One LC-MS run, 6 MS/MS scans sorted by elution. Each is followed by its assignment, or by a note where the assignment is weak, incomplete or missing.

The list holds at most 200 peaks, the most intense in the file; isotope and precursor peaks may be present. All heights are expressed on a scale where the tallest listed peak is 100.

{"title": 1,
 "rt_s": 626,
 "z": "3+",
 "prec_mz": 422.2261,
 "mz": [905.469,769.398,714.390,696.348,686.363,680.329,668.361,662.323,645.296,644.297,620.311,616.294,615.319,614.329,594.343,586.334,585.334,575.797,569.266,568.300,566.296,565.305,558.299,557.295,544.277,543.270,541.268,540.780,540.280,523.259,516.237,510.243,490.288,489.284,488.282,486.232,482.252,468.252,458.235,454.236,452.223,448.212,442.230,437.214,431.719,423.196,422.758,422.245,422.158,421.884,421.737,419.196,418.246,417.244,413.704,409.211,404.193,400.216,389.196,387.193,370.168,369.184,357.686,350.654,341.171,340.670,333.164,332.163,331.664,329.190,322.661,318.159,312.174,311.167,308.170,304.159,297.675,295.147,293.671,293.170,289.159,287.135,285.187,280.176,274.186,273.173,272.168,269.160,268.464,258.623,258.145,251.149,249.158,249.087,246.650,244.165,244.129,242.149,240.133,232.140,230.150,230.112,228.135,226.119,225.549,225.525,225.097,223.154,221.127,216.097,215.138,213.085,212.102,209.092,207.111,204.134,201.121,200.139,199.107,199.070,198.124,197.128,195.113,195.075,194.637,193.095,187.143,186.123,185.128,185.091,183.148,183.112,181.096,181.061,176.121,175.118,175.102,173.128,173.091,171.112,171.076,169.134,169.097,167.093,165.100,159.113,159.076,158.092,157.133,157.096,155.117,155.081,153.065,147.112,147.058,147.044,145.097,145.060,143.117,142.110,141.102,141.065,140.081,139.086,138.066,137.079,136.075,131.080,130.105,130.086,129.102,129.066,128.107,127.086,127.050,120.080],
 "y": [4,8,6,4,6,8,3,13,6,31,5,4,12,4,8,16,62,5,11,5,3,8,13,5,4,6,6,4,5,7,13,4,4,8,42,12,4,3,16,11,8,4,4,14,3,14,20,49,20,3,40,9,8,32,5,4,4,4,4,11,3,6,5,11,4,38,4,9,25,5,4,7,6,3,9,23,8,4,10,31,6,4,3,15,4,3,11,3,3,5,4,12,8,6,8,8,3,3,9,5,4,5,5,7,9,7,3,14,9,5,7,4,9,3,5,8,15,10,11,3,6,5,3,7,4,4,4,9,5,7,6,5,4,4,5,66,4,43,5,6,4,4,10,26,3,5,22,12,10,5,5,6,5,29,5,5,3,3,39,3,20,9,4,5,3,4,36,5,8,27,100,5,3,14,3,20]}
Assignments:
mz,ion
175.118,y1+ +R
304.159,y2+ +E
417.244,y3+ +L
488.282,y4+ +A
585.334,y5+ +P
293.170,y5++
251.149,b2+ +HI
437.214,b3+ +E(+57.02)
565.305,b4+ +K
680.329,b5+ +D
340.670,b5++
389.196,b6++ +P
158.092,y1-NH3+
287.135,y2-NH3+
400.216,y3-NH3+
568.300,y5-NH3+
419.196,b3-H2O+
662.323,b5-H2O+
331.664,b5-H2O++
223.154,a2+
409.211,a3+
176.121,y1+ isotope
293.671,y5++ isotope
332.163,b5-H2O++ isotope
341.171,b5++ isotope
418.246,y3+ isotope
489.284,y4+ isotope
490.288,y4+ 2nd isotope
586.334,y5+ isotope
Best match: HIE(+57.02)KDPALER (confidence 0.45) or H(+57.02)IEKDPALER (confidence 0.20) or (+57.02)-HIEKDPALER (confidence 0.10) or other (confidence 0.25)
Positional isomers that this scan does not fully resolve.

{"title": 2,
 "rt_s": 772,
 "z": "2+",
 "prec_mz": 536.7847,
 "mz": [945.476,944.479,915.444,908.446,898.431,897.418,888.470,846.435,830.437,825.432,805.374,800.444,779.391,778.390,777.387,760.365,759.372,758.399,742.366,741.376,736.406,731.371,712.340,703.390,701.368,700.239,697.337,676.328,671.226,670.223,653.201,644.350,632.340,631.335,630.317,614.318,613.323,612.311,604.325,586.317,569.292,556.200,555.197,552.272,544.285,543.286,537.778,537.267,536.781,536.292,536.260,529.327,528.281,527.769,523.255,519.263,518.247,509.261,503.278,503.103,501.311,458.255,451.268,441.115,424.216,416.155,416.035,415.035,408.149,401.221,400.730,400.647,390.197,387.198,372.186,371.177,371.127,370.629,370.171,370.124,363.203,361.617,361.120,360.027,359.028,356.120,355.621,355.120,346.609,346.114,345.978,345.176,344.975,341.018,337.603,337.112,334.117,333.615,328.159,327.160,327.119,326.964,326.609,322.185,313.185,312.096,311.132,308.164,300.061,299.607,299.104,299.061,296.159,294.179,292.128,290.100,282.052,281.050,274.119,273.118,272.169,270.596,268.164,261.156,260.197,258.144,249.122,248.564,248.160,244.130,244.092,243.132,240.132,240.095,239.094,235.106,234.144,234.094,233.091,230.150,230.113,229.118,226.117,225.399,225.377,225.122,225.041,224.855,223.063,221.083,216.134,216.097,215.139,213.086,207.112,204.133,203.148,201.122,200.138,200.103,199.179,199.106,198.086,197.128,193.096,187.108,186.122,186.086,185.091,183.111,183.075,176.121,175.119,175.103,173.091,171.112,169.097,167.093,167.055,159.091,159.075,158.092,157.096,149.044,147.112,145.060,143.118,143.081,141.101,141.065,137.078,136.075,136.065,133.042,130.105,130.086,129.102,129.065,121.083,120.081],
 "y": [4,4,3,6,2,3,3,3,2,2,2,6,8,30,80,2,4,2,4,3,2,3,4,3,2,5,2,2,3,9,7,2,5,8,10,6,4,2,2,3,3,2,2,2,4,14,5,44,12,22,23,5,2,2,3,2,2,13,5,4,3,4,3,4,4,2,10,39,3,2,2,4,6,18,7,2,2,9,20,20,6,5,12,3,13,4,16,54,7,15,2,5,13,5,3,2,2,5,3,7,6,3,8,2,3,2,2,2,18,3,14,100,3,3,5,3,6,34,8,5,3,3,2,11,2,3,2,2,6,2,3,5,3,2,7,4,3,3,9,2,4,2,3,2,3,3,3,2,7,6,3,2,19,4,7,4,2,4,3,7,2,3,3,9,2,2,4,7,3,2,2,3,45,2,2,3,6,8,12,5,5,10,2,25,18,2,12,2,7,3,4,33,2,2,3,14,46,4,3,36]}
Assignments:
mz,ion
147.112,y1+ +K
260.197,y2+ +I
604.325,y5+ +DQT
703.390,y6+ +V
800.444,y7+ +P
400.730,y7++
129.065,b1+ +(+57.02)-A
186.086,b2+ +G
273.118,b3+ +S
370.171,b4+ +P
129.102,y1-H2O+
130.086,y1-NH3+
586.317,y5-H2O+
908.446,b9-H2O+
158.092,a2+
536.781,prec++
130.105,y1-H2O+ isotope
371.177,b4+ isotope
Best match: (+57.02)-AGSPVDQTIK (confidence 0.35) or other (confidence 0.65)

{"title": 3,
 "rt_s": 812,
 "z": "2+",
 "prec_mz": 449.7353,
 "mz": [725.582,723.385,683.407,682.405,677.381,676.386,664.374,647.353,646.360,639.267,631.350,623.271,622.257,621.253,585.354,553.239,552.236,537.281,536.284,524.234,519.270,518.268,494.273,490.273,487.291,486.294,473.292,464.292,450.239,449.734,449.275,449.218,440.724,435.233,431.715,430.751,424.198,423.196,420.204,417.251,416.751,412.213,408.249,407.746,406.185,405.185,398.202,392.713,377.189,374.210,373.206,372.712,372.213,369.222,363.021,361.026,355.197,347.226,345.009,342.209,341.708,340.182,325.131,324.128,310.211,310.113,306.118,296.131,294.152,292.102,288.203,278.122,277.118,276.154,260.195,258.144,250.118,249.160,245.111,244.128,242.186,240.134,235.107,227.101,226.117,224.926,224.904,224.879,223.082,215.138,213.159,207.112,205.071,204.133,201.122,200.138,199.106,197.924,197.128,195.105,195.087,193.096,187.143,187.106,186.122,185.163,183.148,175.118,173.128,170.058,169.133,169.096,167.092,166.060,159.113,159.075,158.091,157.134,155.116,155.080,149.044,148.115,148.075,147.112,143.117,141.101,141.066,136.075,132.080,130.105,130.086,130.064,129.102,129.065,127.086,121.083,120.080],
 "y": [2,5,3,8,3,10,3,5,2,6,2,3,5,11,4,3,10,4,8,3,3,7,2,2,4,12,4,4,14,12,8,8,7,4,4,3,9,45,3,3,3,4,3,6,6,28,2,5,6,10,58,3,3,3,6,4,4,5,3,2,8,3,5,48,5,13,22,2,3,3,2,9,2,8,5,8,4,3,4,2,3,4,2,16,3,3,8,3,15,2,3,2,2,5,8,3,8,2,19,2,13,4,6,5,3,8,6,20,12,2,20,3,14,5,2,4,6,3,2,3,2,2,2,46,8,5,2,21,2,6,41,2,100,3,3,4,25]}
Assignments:
mz,ion
147.112,y1+ +K
260.195,y2+ +I
347.226,y3+ +S
676.386,y6+ +SLE
223.082,b2+ +(+27.99)-GH
310.113,b3+ +S
423.196,b4+ +L
552.236,b5+ +E
639.267,b6+ +S
129.102,y1-H2O+
130.086,y1-NH3+
242.186,y2-H2O+
205.071,b2-H2O+
292.102,b3-H2O+
405.185,b4-H2O+
621.253,b6-H2O+
195.087,a2+
440.724,prec-H2O++
449.734,prec++
130.105,y1-H2O+ isotope
148.115,y1+ isotope
406.185,b4-H2O+ isotope
424.198,b4+ isotope
553.239,b5+ isotope
622.257,b6-H2O+ isotope
Best match: (+27.99)-GHSLESIK (confidence 0.90)
Chemical formula: C38H63N11O14; Monoisotopic mass: 897.4556 Da; Error: +0.5 ppm; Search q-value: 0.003; Order not fixed by the main ion series: G1-H2

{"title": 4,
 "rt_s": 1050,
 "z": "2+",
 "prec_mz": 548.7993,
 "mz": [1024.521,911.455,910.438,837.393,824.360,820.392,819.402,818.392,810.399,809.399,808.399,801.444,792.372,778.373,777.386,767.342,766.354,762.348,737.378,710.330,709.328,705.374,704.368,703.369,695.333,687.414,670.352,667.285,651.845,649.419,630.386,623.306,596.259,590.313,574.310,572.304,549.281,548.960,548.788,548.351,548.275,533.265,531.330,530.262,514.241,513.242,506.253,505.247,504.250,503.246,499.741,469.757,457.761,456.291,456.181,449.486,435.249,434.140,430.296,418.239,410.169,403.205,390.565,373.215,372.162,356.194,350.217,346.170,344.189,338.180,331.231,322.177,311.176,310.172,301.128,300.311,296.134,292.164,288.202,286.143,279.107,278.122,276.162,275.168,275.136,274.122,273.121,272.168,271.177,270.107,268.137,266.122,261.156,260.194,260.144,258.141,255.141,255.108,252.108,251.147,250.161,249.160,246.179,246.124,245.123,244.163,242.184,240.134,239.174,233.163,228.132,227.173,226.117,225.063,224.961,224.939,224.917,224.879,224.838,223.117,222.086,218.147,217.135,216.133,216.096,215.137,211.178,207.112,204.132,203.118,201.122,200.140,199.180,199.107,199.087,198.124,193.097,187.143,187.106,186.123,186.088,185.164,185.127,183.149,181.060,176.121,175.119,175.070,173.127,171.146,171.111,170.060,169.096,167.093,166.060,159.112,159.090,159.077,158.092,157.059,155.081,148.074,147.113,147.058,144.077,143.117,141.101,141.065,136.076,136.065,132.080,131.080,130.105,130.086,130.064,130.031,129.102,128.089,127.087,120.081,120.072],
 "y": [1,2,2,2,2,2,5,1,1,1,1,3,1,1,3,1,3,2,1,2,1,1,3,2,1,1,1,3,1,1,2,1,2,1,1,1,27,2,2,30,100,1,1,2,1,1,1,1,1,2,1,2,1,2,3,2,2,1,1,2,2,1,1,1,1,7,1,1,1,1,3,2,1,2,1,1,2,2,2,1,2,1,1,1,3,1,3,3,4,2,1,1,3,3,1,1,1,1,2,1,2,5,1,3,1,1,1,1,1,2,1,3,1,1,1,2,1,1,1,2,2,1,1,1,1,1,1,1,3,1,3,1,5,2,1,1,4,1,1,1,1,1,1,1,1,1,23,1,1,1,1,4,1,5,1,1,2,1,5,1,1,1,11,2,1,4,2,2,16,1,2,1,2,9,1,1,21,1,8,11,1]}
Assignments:
mz,ion
147.113,y1+ +K
260.194,y2+ +L
331.231,y3+ +A
430.296,y4+ +V
687.414,y6+ +WA
801.444,y7+ +N
469.757,y8++ +H
159.077,b1+ +(+57.02)-T
296.134,b2+ +H
410.169,b3+ +N
596.259,b4+ +W
667.285,b5+ +A
766.354,b6+ +V
837.393,b7+ +A
129.102,y1-H2O+
130.086,y1-NH3+
242.184,y2-H2O+
278.122,b2-H2O+
819.402,b7-H2O+
131.080,a1+
268.137,a2+
809.399,a7+
159.090,immonium W
810.399,a7+ isotope
Best match: (+57.02)-THNWAVALK (confidence 0.75) or TH(+57.02)NWAVALK (confidence 0.10) or other (confidence 0.15)
Positional isomers that this scan does not fully resolve.

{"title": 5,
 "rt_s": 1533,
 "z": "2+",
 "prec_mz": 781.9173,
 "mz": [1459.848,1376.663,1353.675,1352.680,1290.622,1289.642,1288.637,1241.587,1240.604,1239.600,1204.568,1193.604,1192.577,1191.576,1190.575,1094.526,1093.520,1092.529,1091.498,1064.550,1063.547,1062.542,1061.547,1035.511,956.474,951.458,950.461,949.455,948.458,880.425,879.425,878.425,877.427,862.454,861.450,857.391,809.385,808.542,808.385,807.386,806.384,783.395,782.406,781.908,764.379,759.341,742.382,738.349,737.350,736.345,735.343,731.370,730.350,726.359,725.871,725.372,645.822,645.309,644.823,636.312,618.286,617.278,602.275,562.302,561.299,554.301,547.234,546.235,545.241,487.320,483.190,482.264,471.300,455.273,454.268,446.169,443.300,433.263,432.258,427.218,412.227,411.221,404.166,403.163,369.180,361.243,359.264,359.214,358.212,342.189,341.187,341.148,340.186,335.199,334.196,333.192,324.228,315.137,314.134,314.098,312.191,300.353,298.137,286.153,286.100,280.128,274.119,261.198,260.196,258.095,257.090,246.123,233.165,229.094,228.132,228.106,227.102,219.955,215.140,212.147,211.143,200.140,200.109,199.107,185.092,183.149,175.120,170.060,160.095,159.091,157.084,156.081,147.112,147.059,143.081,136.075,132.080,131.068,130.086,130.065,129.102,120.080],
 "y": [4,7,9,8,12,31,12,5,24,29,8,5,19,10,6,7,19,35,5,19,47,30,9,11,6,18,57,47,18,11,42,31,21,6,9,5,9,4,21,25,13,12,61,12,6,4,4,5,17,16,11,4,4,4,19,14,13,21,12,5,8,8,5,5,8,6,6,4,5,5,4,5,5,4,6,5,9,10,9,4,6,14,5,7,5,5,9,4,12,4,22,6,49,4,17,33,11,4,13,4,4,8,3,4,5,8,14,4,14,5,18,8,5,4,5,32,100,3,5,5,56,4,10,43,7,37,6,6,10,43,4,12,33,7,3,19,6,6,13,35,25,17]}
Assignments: none made
Best match: unknown

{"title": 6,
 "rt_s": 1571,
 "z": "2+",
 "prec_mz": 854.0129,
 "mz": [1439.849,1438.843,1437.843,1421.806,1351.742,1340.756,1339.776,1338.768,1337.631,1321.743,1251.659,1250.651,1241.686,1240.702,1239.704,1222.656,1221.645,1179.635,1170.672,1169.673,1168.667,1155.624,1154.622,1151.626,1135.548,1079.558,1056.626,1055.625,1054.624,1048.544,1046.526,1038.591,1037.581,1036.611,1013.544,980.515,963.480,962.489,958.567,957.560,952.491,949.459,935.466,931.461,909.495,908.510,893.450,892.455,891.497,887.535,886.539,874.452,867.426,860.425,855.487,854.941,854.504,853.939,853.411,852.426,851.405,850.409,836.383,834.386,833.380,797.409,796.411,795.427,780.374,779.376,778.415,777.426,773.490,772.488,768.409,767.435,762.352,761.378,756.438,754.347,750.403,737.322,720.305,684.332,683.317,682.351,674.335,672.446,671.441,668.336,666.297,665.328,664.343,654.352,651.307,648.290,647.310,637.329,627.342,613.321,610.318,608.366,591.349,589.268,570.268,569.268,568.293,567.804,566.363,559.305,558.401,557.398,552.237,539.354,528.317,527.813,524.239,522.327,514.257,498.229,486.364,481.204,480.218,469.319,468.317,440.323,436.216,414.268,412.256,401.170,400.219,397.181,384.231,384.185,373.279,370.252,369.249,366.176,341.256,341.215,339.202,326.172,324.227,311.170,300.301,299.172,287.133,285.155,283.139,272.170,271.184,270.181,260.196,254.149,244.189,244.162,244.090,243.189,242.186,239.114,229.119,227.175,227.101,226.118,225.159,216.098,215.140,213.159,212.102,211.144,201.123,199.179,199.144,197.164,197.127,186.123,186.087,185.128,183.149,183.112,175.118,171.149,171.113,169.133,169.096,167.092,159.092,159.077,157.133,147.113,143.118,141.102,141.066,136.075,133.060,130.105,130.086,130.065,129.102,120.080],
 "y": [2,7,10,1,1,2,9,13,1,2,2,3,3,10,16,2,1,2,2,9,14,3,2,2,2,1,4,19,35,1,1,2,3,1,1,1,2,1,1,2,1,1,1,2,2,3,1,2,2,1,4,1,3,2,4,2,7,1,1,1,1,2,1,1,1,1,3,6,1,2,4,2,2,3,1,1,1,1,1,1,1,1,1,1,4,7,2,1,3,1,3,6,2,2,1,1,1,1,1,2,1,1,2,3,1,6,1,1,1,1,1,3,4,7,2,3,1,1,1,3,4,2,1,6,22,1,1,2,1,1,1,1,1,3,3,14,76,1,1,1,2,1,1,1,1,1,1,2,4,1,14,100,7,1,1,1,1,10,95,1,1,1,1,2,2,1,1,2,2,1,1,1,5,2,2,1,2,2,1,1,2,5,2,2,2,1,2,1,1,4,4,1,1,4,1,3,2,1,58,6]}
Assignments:
mz,ion
147.113,y1+ +K
260.196,y2+ +L
373.279,y3+ +I
486.364,y4+ +L
557.398,y5+ +A
671.441,y6+ +N
772.488,y7+ +T
886.539,y8+ +N
1054.624,y10+ +PA
527.813,y10++
1168.667,y11+ +N
1239.704,y12+ +A
1338.768,y13+ +V
1437.843,y14+ +V
270.181,b2+ +(+57.02)-VL
369.249,b3+ +V
468.317,b4+ +V
539.354,b5+ +A
1221.645,b12+
130.086,y1-NH3+
1036.611,y10-H2O+
1321.743,y13-NH3+
129.102,a1+
242.186,a2+
341.256,a3+
440.323,a4+
141.102,int. PA-CO
143.118,int. VA-CO
157.133,int. AL-CO
169.096,int. PA
171.113,int. VA
171.149,int. VV-CO
185.128,int. AL
186.087,int. AN
199.144,int. VV
199.179,int. LI-CO
212.102,int. NP
213.159,int. LV
216.098,int. NT
227.175,int. LI
283.139,int. ANP
285.155,int. VAN
287.133,int. ANT
299.172,int. NAL
384.185,int. PANT
397.181,int. NPAN
400.219,int. TNAL
412.256,int. NALI
498.229,int. PANTN
569.268,int. PANTNA
130.105,a1+ isotope
243.189,a2+ isotope
271.184,b2+ isotope
370.252,b3+ isotope
469.319,b4+ isotope
528.317,y10++ isotope
558.401,y5+ isotope
570.268,int. PANTNA isotope
672.446,y6+ isotope
773.490,y7+ isotope
1055.625,y10+ isotope
1056.626,y10+ 2nd isotope
1169.673,y11+ isotope
1170.672,y11+ 2nd isotope
1240.702,y12+ isotope
1339.776,y13+ isotope
1438.843,y14+ isotope
1439.849,y14+ 2nd isotope
Best match: (+57.02)-VLVVANPANTNALILK (confidence 0.75) or other (confidence 0.25)

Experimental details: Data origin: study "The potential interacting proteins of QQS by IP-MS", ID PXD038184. Sample source (organism): Arabidopsis thaliana. The study looks for proteins that interact with QQS during Arabidopsis pollen development. Anther proteins from wild type and from plants overexpressing tagged QQS (35S:QQS-Flag or 35S:QQS-GFP) at flower stages 12-15 were immunoprecipitated with anti-Flag or GFP-Trap beads and analysed by mass spectrometry. Experimental condition: material: anthers; time: flower stage 12-15; extract: immunoprecipitate. Digestion: trypsin. Data were collected with HCD fragmentation on LTQ.